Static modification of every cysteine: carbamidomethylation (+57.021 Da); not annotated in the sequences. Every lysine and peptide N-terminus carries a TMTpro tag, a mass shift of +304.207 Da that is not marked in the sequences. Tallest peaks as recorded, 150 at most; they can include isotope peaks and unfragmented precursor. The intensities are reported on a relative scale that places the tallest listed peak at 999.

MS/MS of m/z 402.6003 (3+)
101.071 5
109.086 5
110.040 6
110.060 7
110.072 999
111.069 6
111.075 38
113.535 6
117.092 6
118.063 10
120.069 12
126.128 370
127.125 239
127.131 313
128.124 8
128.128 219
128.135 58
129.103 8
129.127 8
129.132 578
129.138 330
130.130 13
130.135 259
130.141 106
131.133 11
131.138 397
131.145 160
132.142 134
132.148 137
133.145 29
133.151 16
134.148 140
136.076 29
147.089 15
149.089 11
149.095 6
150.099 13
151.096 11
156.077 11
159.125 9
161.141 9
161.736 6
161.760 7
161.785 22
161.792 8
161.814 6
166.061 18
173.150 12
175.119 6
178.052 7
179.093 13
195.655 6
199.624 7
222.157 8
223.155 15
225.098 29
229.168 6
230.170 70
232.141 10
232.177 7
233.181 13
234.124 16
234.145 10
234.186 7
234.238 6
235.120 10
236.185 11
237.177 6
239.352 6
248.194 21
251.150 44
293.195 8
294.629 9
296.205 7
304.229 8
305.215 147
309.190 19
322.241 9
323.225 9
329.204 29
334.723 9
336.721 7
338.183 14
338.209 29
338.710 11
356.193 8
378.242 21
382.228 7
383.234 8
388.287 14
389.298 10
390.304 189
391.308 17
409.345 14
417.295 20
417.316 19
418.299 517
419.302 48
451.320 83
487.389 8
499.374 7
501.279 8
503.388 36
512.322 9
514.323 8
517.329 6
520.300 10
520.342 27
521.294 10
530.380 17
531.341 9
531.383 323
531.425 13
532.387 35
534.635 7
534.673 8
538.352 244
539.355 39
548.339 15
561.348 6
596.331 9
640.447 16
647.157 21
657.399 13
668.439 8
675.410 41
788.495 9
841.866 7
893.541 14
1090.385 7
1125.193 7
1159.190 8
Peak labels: 175.119 is y(1), 538.352 is y(4), 675.410 is y(5), 338.209 is y(5) 2+, 788.495 is y(6), 418.299 is b(1), 531.383 is b(2), 668.439 is b(3), 334.723 is b(3) 2+, 520.342 is y(4)-H2O, 390.304 is a(1), 503.388 is a(2), 640.447 is a(3), 223.155 is int LH-CO, 251.150 is int LH, 110.072 is imm H, 305.215 is tag ion, 126.128 is reporter ion, 127.125 is reporter ion, 127.131 is reporter ion, 128.124 is reporter ion, 128.128 is reporter ion, 128.135 is reporter ion, 129.127 is reporter ion, 129.132 is reporter ion, 129.138 is reporter ion, 130.130 is reporter ion, 130.135 is reporter ion, 130.141 is reporter ion, 131.133 is reporter ion, 131.138 is reporter ion, 131.145 is reporter ion, 132.142 is reporter ion, 132.148 is reporter ion, 133.145 is reporter ion, 133.151 is reporter ion, 134.148 is reporter ion, 111.075 is imm H iso1, 338.710 is y(5) 2+ iso1, 391.308 is a(1) iso1, 419.302 is b(1) iso1, 532.387 is b(2) iso1, 539.355 is y(4) iso1
Potential peptides:
* LLHHLLR [tentative]

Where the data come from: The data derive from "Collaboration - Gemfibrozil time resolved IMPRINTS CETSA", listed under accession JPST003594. Source organism: Homo sapiens. Sample conditions: strain: PC3; fraction: 18. Proteins were digested with trypsin. Spectra were recorded on Q Exactive using HCD fragmentation.